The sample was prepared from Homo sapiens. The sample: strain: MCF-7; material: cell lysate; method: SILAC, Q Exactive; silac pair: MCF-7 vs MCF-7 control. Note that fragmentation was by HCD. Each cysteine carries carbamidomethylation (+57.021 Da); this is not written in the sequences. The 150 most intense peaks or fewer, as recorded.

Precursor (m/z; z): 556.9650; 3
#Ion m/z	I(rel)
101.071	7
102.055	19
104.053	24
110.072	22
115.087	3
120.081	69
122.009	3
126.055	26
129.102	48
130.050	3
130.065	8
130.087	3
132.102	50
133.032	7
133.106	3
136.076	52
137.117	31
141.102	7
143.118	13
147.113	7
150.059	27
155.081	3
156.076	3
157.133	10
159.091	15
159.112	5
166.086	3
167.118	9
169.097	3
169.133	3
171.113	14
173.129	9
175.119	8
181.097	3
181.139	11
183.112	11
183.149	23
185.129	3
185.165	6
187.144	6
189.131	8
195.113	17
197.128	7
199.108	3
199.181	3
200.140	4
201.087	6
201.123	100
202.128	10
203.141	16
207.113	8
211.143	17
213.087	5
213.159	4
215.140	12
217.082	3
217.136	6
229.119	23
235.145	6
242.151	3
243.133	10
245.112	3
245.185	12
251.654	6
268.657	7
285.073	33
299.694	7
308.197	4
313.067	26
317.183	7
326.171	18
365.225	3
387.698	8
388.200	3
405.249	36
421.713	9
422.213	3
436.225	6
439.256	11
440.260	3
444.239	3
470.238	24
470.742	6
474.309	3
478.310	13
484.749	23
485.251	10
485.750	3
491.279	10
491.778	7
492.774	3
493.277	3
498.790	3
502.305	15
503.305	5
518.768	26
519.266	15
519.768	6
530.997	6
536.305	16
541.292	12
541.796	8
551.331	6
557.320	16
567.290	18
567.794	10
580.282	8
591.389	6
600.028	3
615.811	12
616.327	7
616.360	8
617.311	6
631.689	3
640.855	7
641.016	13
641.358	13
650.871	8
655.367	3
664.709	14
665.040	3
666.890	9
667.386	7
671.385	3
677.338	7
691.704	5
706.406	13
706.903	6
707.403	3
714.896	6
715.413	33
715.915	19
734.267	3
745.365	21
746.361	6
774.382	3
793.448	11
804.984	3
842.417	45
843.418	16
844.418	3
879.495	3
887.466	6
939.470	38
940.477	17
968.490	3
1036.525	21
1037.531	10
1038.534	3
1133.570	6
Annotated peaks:
y1 +M 150.059
y7 745.365
y8 +P 842.417
y8(2+) 421.713
y9 +P 939.470
y9(2+) 470.238
y10 +P 1036.525
y10(2+) 518.768
y11 +P 1133.570
y11(2+) 567.290
y12(2+) +P 615.811
b2 +N(+0.98)L 229.119
b3 +P 326.171
b4 +L 439.256
b5 +P 536.305
b6-NH3 616.327
a2 201.123
internal PLP 308.197
internal PLPP 405.249
internal PLPPP 502.305
internal PPRGGD 580.282
immonium M 104.053
a2 isotope 202.128
y8(2+) isotope 422.213
b4 isotope 440.260
y9(2+) isotope 470.742
internal PLPPP isotope 503.305
y10(2+) isotope 519.266
y10(2+) 2nd isotope 519.768
y11(2+) isotope 567.794
y8 isotope 843.418
y8 2nd isotope 844.418
y9 isotope 940.477
y10 isotope 1037.531
y10 2nd isotope 1038.534
Possible peptides:
1) N(+0.98)LPLPPPPPPRGGDLM - high, 99%
Modifications: deamidation on N1
Molecular formula: C76H121N19O21S
Error: +1.6 ppm
Matched intensity: 35%
Order not fixed by the main ion series: N1-L2, P10-L15